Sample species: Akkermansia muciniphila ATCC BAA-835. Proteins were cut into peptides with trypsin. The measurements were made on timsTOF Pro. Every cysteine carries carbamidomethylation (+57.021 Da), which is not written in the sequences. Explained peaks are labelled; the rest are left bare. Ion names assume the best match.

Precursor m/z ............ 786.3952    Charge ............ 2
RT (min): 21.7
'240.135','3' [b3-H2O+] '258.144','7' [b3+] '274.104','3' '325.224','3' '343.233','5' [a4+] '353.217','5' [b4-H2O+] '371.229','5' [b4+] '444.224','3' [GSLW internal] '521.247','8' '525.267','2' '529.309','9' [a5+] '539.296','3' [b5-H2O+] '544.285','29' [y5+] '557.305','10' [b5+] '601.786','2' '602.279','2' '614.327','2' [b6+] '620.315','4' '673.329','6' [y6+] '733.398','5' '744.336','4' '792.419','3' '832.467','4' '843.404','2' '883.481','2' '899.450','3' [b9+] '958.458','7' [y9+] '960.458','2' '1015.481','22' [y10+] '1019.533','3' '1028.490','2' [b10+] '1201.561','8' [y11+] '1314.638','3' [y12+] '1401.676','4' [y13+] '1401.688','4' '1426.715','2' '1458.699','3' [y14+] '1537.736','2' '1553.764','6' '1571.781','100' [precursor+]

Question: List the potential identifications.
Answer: IGSLWGGDLEPGGWK
Reliability: 0.99
Alternatives: none close